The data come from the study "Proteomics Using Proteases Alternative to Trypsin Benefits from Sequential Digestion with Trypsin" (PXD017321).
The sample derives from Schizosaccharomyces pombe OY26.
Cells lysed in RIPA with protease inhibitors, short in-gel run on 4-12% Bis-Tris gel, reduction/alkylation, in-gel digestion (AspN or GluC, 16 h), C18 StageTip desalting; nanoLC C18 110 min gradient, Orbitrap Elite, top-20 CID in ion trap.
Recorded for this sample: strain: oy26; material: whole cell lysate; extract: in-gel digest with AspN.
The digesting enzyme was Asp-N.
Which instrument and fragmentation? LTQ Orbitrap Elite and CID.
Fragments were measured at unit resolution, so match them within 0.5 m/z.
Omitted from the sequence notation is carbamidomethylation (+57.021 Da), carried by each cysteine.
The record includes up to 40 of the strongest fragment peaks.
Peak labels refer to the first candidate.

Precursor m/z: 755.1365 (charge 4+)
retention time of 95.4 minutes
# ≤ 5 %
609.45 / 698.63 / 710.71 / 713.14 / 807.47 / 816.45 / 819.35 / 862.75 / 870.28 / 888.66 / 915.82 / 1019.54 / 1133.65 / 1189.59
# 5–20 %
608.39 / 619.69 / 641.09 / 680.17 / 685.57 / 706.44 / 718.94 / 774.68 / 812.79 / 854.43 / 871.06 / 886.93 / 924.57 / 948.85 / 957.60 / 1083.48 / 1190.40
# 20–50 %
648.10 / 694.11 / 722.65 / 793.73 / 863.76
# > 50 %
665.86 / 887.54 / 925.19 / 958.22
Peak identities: 722.65 (b21^3+), 774.68 (b23^3+), 793.73 (b24^3+), 863.76 (b26^3+), 887.54 (b27^3+), 925.19 (b28^3+), 958.22 (b10 or b29^3+), 1083.48 (b21^2+), 1189.59 (b24^2+)
Suggested sequence: DGRFSGGSHGFLIGHVDPEAQVGGPIALVQ
Certainty: fairly high
Also possible: n/a
Monoisotopic mass: 3016.5155 Da; Mass error: +0.5 ppm; Explained intensity: 56%; Backbone bonds with an ion: 6 of 29; Precursor neutral mass: 3016.517 Da